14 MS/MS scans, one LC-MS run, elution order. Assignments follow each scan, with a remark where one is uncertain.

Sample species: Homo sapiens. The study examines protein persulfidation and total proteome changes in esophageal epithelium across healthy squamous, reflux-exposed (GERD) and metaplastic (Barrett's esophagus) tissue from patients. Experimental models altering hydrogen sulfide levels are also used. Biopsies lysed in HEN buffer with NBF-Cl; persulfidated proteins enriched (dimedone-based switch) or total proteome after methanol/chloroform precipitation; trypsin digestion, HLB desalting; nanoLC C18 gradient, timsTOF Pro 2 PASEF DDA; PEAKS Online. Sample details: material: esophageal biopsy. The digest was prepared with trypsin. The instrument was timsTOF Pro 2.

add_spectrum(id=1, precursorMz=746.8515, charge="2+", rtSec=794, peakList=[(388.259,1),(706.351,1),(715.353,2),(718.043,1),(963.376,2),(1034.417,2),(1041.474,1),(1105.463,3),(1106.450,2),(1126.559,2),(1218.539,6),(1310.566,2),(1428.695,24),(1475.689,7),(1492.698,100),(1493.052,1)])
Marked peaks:
* 388.259 = y3 +LQK
* 963.376 = b8
* 1034.417 = b9 +A
* 1105.463 = b10 +A
* 1218.539 = b11 +L
* 1492.698 = prec
Assignment: EM[+15.9949]DREASQAALQK - high, 90%
Chemical formula: C59H101N19O24S; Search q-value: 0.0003; Protein's organism: Homo sapiens

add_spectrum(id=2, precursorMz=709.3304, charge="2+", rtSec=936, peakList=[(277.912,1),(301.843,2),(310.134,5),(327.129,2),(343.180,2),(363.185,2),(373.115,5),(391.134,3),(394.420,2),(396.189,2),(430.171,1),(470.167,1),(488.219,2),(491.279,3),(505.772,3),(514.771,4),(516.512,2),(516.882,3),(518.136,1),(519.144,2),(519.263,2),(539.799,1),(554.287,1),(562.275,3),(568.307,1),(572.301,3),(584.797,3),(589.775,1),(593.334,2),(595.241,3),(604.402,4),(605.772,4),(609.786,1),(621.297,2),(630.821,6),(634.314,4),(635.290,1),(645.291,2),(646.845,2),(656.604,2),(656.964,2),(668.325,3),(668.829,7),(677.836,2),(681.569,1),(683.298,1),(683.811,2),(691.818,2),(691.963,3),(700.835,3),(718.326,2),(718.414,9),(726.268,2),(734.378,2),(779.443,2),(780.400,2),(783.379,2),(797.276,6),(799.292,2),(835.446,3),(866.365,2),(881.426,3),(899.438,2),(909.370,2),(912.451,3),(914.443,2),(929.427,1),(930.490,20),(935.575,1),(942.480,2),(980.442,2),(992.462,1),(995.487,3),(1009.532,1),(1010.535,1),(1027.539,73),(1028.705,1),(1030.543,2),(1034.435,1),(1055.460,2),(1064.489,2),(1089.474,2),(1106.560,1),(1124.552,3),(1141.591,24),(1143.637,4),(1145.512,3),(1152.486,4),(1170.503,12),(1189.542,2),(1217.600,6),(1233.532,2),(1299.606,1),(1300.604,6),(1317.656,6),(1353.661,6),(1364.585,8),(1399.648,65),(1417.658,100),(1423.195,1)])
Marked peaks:
* 363.185 = y3 +DTK
* 491.279 = y4 +K
* 718.414 = y6 +NI
* 930.490 = y8 +PD
* 1027.539 = y9 +P
* 1141.591 = y10 +N
* 391.134 = b3 +EM[+15.9949]N
* 1170.503 = b10
* 1009.532 = y9-H2O
* 1010.535 = y9-NH3
* 1124.552 = y10-NH3
* 327.129 = b3-CH4SO
* 373.115 = b3-H2O
* 470.167 = b4-H2O
* 797.276 = b7-NH3
* 909.370 = b8-H2O
* 1152.486 = b10-H2O
* 700.835 = prec-NH3++
* 1417.658 = prec
* 568.307 = int PDNIK
Assignment: EM[+15.9949]NPPDNIKDTK - very high, 99%
Chemical formula: C58H96N16O23S; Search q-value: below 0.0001; Protein's organism: Homo sapiens

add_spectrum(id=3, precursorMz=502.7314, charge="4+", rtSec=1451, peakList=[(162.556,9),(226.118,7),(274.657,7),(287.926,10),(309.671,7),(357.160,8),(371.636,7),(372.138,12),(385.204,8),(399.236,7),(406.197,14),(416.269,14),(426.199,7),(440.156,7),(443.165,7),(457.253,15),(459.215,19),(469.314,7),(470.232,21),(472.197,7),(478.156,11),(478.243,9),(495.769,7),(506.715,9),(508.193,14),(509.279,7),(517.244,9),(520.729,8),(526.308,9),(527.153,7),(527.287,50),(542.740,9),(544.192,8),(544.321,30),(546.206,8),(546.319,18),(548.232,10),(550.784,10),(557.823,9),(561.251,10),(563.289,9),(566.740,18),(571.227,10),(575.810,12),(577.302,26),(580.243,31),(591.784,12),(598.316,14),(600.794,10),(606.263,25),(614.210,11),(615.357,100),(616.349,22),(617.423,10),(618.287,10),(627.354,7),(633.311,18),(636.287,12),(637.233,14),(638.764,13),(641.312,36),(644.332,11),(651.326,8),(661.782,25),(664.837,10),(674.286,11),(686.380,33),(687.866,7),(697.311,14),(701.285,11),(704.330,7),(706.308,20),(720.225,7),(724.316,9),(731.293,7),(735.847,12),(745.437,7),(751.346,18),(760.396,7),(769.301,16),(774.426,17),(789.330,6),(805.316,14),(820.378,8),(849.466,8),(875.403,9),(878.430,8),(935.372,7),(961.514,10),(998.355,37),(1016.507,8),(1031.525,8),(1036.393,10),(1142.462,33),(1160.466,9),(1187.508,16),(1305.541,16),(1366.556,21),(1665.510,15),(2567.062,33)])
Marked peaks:
* 416.269 = y3 +LQR
* 544.321 = y4 +Q
* 615.357 = y5 +A
* 849.466 = y7 +YA
* 372.138 = b3 +SHM[+15.9949]
* 443.165 = b4 +A
* 580.243 = b10++
* 661.782 = b11++ +Y
* 399.236 = y3-NH3
* 527.287 = y4-NH3
* 506.715 = b9-H2O++
* 1142.462 = b10-NH3
* 571.227 = b10-H2O++
* 1305.541 = b11-NH3
Assignment: SHM[+15.9949]AEESKNEYAAQLQR - high, 90%
Chemical formula: C82H130N26O31S; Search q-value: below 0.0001; Protein's organism: Homo sapiens

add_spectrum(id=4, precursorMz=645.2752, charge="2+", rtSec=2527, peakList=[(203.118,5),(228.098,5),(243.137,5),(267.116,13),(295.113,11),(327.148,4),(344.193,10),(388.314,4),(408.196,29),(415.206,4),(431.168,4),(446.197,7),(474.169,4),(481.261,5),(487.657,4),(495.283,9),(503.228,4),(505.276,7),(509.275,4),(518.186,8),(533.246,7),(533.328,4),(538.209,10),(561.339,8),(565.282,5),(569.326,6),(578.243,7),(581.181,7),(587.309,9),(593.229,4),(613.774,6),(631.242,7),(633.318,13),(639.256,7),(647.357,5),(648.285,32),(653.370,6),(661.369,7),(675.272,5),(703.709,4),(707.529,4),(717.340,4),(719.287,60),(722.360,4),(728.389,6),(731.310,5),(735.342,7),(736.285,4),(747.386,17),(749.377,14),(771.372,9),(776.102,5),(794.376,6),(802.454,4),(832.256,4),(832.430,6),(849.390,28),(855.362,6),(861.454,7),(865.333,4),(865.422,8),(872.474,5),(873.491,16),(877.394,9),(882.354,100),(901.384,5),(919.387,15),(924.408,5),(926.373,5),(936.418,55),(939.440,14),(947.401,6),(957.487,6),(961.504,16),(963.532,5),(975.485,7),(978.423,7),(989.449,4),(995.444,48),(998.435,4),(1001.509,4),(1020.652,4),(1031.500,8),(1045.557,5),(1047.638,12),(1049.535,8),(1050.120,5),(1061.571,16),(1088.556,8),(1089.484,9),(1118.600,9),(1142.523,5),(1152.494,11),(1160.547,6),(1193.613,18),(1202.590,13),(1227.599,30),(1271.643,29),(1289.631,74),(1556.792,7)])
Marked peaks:
* 719.287 = y6
* 882.354 = y7 +Y
* 995.444 = y8 +L
* 1142.523 = y9 +F
* 295.113 = b2 +M[+15.9949]F
* 408.196 = b3 +L
* 631.242 = y5-NH3
* 865.333 = y7-NH3
* 978.423 = y8-NH3
* 267.116 = a2
Assignment: M[+15.9949]FLYADNEDR - high, 90%
Chemical formula: C55H80N14O20S; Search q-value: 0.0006; Protein's organism: Homo sapiens

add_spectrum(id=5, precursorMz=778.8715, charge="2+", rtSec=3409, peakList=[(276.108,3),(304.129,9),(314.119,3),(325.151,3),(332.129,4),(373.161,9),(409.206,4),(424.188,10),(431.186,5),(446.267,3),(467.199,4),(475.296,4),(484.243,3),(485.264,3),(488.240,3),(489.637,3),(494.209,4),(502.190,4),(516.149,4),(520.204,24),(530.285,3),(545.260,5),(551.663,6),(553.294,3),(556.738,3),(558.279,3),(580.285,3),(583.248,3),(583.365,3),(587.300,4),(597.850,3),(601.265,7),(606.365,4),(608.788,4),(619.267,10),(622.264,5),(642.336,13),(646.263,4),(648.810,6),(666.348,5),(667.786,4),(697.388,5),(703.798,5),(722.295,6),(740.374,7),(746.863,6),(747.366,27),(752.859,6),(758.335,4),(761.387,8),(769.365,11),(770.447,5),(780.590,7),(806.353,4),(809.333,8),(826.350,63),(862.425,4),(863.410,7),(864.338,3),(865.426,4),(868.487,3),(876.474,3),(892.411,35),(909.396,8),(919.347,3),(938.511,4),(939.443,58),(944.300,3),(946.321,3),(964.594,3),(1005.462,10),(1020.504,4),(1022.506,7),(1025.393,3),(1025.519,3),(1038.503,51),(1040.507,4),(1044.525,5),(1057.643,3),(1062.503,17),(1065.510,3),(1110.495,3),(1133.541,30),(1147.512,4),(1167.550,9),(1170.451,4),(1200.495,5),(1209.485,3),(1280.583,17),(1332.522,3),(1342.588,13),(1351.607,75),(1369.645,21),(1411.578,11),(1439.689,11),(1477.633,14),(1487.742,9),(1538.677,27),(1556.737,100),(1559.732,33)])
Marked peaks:
* 446.267 = y4
* 892.411 = y8
* 1062.503 = y10 +GI
* 1133.541 = y11 +A
* 1280.583 = y12 +M[+15.9949]
* 424.188 = b3 +YLM[+15.9949]
* 558.279 = y11-H2O++
* 746.863 = prec-CH4SO++
Assignment: YLM[+15.9949]AGISDEDSLAR - high, 90%
Chemical formula: C65H105N17O25S; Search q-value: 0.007; Protein's organism: Homo sapiens

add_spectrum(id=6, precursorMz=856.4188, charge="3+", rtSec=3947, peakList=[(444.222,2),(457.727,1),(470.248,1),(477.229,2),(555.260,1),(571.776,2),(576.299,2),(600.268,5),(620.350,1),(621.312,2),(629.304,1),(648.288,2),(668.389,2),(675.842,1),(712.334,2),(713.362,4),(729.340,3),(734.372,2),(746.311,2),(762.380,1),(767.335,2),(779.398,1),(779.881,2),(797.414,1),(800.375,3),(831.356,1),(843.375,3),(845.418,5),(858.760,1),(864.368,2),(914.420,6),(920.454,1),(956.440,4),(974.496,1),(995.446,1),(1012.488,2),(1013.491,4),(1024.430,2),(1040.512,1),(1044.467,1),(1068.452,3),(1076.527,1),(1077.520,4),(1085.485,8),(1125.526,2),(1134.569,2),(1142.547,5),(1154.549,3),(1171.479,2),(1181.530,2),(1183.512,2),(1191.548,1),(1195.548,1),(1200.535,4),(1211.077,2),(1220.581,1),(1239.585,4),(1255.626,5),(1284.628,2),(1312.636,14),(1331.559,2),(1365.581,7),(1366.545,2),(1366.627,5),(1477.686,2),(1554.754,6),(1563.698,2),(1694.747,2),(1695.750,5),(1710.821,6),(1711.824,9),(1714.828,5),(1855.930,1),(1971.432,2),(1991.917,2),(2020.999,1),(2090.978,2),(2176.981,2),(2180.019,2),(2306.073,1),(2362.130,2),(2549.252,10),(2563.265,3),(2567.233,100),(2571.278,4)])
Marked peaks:
* 477.229 = y4
* 576.299 = y5 +V
* 713.362 = y6 +H
* 800.375 = y7 +S
* 914.420 = y8 +N
* 457.727 = y8++
* 1013.491 = y9 +V
* 1142.547 = y10 +E
* 571.776 = y10++
* 1255.626 = y11 +I
* 729.340 = b6
* 843.375 = b7 +N
* 956.440 = b8 +L
* 1085.485 = b9 +E
* 600.268 = b10++ +N
* 1312.636 = b11 +L
* 1554.754 = b13 +IE
* 1991.917 = b17
* 1211.077 = b21++
* 1125.526 = y10-NH3
* 675.842 = y12-H2O++
* 1068.452 = b9-NH3
* 1181.530 = b10-H2O
* 1284.628 = a11
* 2567.233 = prec
Assignment: NTNRDQNLENLIEVNSHVSENK - very high, 99%
Chemical formula: C104H171N35O41; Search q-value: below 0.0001; Protein's organism: Homo sapiens

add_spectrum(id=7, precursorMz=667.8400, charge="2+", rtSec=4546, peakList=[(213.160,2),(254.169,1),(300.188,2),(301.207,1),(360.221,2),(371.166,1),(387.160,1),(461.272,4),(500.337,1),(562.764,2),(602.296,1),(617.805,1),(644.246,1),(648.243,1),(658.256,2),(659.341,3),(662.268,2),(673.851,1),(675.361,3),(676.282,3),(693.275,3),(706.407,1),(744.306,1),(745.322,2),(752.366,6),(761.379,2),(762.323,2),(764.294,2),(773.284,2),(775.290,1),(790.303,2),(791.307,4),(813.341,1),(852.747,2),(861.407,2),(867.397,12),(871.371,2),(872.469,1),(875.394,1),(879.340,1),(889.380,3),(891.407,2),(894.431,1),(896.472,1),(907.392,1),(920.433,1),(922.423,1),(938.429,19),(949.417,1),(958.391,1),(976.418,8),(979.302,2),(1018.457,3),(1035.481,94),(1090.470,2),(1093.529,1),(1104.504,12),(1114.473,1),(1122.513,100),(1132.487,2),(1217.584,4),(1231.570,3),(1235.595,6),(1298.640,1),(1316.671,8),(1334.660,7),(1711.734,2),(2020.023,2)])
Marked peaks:
* 1035.481 = y9
* 1122.513 = y10 +S
* 1235.595 = y11 +L
* 213.160 = b2 +VL
* 300.188 = b3 +S
* 1018.457 = y9-NH3
* 1104.504 = y10-H2O
* 1217.584 = y11-H2O
* 1334.660 = prec
Assignment: VLSTSENEISQK - high, 90%
Chemical formula: C55H95N15O23; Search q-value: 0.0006; Protein's organism: Homo sapiens

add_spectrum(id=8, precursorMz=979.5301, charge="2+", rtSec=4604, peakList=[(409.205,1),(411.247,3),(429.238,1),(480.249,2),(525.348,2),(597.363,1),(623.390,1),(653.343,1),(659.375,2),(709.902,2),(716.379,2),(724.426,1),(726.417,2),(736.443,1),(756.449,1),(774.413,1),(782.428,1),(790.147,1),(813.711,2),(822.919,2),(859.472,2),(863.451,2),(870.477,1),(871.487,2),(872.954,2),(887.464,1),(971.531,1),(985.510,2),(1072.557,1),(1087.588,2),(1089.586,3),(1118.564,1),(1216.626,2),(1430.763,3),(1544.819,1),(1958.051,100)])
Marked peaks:
* 659.375 = y5
* 1087.588 = y9
* 1216.626 = y10 +E
* 1430.763 = y12 +TL
* 822.919 = y14++ +DV
* 429.238 = b4
* 871.487 = b8
* 985.510 = b9 +N
* 1072.557 = b10 +S
* 863.451 = y15-H2O++
* 724.426 = b7-H2O
* 1958.051 = prec
Assignment: TLVDVTLENSNIKDQIR - high, 90%
Chemical formula: C83H144N24O30; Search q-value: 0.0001; Protein's organism: Homo sapiens

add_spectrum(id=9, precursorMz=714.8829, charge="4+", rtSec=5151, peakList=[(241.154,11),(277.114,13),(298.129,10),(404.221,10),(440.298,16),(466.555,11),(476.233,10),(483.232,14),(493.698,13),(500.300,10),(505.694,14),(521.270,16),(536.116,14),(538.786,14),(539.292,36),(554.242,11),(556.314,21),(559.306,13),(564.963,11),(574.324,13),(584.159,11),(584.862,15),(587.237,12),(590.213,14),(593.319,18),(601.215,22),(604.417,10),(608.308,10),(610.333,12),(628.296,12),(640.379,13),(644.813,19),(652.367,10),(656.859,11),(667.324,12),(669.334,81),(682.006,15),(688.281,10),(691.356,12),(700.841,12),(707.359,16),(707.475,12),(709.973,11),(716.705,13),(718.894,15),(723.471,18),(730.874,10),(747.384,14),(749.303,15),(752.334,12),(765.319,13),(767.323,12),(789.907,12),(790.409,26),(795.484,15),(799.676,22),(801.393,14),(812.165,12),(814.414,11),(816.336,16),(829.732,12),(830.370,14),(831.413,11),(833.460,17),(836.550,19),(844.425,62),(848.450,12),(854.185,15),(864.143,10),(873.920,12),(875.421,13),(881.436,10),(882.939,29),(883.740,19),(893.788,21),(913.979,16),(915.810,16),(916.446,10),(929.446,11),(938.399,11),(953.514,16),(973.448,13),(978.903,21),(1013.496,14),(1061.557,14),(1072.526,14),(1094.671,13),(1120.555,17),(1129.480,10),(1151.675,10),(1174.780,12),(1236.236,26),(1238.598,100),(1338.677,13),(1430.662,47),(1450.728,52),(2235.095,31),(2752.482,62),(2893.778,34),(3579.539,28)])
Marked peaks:
* 404.221 = y4
* 747.384 = y8
* 844.425 = y9 +P
* 1238.598 = y13
* 669.334 = y14++ +V
* 1450.728 = y15 +L
* 789.907 = y16++ +Q
* 2235.095 = y22
* 723.471 = b7
* 836.550 = b8 +L
* 873.920 = y18-NH3++
* 604.417 = b6-H2O
Assignment: LGPLKLTLEQGQQLVAEGHPGASQASAR - high, 90%
Chemical formula: C123H206N38O40; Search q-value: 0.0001; Protein's organism: Homo sapiens

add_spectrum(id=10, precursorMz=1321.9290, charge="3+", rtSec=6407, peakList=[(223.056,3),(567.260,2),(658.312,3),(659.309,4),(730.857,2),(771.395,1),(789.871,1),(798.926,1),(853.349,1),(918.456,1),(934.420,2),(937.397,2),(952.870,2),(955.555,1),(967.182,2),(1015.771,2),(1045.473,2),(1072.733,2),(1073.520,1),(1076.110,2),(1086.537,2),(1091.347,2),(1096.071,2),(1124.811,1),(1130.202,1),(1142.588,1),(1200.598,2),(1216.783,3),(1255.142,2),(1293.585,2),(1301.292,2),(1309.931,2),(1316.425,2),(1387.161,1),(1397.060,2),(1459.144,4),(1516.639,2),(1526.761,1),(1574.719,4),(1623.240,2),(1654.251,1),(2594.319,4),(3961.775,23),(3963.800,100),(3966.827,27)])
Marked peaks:
* 658.312 = y5
* 771.395 = y6 +I
* 1086.537 = y9 +SDL
* 730.857 = y12++ +VM[+15.9949]Q
* 1459.144 = y27++
* 934.420 = b8
* 789.871 = b16-H2O++
* 1293.585 = b25-NH3++
* 3963.800 = prec
Assignment: AFEETQIDIPGGGSHGGSTM[+15.9949]SLWEVM[+15.9949]QSDLIPEEQR - low, 60%; alternatively another sequence or form - low, 40%

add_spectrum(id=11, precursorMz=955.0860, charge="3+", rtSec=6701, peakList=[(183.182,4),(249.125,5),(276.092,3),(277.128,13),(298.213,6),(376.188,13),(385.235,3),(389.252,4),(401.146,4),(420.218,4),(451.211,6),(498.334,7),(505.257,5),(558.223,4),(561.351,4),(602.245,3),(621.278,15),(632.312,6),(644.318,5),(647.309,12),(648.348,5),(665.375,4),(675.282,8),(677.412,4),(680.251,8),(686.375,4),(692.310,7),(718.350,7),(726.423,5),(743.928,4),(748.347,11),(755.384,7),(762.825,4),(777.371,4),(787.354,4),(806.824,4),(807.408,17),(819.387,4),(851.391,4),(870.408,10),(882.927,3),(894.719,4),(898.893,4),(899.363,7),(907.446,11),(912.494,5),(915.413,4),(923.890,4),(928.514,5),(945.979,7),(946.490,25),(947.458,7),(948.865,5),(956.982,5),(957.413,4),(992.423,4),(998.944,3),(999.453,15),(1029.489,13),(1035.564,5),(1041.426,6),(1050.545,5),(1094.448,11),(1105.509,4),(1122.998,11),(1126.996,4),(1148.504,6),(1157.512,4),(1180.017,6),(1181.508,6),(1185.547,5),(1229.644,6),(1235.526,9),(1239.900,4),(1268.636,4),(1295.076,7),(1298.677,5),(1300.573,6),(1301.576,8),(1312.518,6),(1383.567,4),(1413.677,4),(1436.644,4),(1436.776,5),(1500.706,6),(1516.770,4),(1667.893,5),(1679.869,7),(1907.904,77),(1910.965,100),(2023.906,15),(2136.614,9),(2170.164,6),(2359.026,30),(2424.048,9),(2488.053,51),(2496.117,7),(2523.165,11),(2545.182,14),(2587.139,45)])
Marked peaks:
* 647.309 = y5
* 718.350 = y6 +A
* 1094.448 = y10
* 1312.518 = y12 +AM[+15.9949]
* 1383.567 = y13 +A
* 2023.906 = y19
* 2359.026 = y22 +DGY
* 1180.017 = y22++
* 2488.053 = y23 +E
* 2587.139 = y24 +V
* 376.188 = b3 +FEV
* 2424.048 = y23-CH4SO
* 1235.526 = y23-H2O++
* 602.245 = b5-H2O
* 249.125 = a2
Assignment: FEVEDGYDLEAVLAAM[+15.9949]GM[+15.9949]GDAFSEHK - high, 90%
Chemical formula: C124H183N29O45S2; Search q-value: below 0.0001; Protein's organism: Homo sapiens

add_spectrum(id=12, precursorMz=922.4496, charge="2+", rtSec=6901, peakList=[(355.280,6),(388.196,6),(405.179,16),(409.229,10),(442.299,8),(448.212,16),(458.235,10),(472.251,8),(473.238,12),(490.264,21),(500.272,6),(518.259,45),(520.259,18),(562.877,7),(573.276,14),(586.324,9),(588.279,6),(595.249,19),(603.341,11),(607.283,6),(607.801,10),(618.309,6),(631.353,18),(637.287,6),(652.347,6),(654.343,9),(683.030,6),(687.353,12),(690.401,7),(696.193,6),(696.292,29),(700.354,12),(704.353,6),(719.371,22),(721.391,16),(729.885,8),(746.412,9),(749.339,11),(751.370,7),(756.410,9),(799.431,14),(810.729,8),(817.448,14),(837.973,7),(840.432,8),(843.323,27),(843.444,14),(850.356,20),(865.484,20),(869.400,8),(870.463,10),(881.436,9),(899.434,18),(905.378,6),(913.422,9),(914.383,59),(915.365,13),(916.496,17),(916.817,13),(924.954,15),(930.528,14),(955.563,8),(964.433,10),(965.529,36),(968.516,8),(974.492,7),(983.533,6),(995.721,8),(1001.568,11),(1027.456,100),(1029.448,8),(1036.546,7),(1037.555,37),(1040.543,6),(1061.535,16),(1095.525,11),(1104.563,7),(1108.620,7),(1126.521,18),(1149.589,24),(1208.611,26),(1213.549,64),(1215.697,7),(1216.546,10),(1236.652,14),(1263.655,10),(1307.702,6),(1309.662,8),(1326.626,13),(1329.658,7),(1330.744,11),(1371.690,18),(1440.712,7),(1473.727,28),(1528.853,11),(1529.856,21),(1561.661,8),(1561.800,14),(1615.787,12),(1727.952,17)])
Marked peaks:
* 448.212 = y4
* 595.249 = y5 +M[+15.9949]
* 696.292 = y6 +T
* 843.323 = y7 +M[+15.9949]
* 914.383 = y8 +A
* 1027.456 = y9 +L
* 1126.521 = y10 +V
* 1213.549 = y11 +S
* 607.283 = y11++
* 1326.626 = y12 +I
* 405.179 = b4
* 518.259 = b5 +I
* 631.353 = b6 +I
* 817.448 = b8 +SV
* 930.528 = b9 +L
* 1001.568 = b10 +A
* 700.354 = b7-H2O
* 799.431 = b8-H2O
* 490.264 = a5
Assignment: FAADIISVLAM[+15.9949]TM[+15.9949]SGER - very high, 99%
Chemical formula: C78H130N20O27S2; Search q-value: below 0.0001; Protein's organism: Homo sapiens

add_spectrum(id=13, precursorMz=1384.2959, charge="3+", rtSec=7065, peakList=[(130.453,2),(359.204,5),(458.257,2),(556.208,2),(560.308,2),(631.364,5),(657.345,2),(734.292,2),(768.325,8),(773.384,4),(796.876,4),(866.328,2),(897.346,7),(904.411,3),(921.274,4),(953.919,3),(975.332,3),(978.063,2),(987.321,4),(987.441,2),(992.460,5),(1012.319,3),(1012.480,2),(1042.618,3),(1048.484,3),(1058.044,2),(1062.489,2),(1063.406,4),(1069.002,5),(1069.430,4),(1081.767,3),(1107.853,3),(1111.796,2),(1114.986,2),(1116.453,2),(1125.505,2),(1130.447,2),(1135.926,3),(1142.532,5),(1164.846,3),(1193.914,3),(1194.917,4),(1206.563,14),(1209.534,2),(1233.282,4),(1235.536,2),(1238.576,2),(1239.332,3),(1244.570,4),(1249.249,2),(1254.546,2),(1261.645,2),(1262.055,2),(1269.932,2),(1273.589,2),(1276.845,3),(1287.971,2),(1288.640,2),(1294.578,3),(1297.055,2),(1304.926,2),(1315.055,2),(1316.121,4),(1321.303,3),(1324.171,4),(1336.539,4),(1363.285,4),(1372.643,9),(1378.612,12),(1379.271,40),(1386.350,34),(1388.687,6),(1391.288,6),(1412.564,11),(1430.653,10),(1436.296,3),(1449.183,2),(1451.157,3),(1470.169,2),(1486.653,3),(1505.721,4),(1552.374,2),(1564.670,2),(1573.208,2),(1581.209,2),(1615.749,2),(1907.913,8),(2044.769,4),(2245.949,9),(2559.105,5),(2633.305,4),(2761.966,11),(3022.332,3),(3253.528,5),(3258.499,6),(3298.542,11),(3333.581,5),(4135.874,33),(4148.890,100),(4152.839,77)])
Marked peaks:
* 359.204 = y3 +PSR
* 904.411 = y9
* 1505.721 = y15
* 796.876 = y16++ +S
* 1907.913 = y19 +PFA
* 1449.183 = y29++
* 768.325 = b6
* 1254.546 = b10
* 2559.105 = b23
* 1378.612 = prec-NH3+++
Assignment: M[+15.9949]YTDIQEPM[+15.9949]LSAAQEQFGGNPFASLVSNTSSGEGSQPSR - low, 60%; alternatively another sequence or form - low, 40%

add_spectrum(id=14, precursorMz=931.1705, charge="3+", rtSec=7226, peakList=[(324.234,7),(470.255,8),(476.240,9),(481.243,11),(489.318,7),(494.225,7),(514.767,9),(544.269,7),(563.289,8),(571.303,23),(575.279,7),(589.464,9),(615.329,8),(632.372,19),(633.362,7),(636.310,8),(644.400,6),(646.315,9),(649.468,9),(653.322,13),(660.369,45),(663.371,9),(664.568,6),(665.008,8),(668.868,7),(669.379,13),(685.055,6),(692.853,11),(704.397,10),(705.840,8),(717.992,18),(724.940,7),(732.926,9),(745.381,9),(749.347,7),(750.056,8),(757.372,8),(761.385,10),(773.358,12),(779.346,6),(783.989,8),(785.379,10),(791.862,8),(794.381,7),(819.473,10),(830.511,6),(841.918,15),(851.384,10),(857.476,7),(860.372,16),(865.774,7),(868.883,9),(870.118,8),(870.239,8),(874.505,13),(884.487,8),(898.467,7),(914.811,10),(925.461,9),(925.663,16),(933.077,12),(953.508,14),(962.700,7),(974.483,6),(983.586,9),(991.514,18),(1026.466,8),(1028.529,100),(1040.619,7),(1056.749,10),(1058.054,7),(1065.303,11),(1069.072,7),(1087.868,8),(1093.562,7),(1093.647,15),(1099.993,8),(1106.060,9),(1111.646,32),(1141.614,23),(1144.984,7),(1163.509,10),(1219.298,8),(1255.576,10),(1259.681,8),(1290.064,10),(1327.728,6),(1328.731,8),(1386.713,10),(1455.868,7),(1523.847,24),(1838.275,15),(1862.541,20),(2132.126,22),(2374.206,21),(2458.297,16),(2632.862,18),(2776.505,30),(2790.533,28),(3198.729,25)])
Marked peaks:
* 1028.529 = y11
* 514.767 = y11++
* 1141.614 = y12 +I
* 571.303 = y12++
* 692.853 = y15++ +GGE
* 2132.126 = y23
* 660.369 = b7
* 983.586 = b10 +PLL
* 1111.646 = b11 +Q
* 544.269 = y6-H2O
* 1058.054 = y23-NH3++
* 1093.562 = y24-NH3++
* 1093.647 = b11-H2O
* 632.372 = a7
Assignment: LFAGSLAPLLQPGAAGGEIPAVQASSGSPK - low, 60%; alternatively another sequence or form - low, 40%